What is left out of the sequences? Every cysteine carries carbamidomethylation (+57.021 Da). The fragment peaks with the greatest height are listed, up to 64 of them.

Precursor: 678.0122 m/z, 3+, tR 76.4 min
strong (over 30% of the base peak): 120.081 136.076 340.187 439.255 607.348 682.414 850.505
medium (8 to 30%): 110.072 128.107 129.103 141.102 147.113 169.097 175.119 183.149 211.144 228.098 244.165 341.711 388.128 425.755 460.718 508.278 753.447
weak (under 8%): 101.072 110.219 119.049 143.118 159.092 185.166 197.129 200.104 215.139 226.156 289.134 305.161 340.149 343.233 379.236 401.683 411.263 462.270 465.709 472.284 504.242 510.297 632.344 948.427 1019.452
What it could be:
* (+26.02)-SNCKPSTFAYPAPLEVPK (confidence 85%)
Theoretical neutral mass: 2031.0135 Da; Explained intensity: 84%; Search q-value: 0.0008; Protein match: 26S proteasome non-ATPase regulatory subunit 1 (PSMD1, Q99460); Protein positions: 804-821; Precursor neutral mass: 2031.015 Da; Order taken from the database: S1-N2, K4-F8, P13-E15
Annotation: Imm-Y (136.076), Imm-F (120.081), y_8 (850.505), y_6 (682.414), int(PAPLEV) (607.348), int(PLEV) (439.255), int(PLE) (340.187), y_2 (244.165), int(PA) (169.097), y_1-H2O (129.103), int(PAPLE) (508.278), int(PA-CO) (141.102), y_6^2 (341.711), int(PL) (211.144), b_2 (228.098), y_8^2 (425.755), int(PL-CO) (183.149), y_1 (147.113), b_3 (388.128), y_7 (753.447), b_9 (1019.452), int(VP) (197.129), y_3 (343.233), int(PAPL) (379.236), y_2-H2O (226.156), b_8-H2O^2 (465.709), b_8 (948.427), int(PSTFA) (504.242), int(CK) (289.134), a_2 (200.104)

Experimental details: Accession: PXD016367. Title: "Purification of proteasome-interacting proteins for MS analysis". The material is from Homo sapiens. Formaldehyde cross-linking, lysis with bortezomib, anti-FLAG agarose pull-down, 3xFLAG peptide elution, decrosslinking in LDS buffer, short SDS-PAGE, in-gel trypsin digestion, LC-MS/MS on Q Exactive. Experimental condition: strain: HCT116; material: cells; genotype: PSMD6-EGFP-3xFLAG knock-in (homozygous); treatment: formaldehyde cross-linking 0.2%; extract: anti-FLAG pull-down, FLAG peptide elution. Proteins were subjected to digestion with trypsin. Mass spectrometer: Q Exactive. Fragmentation method: HCD.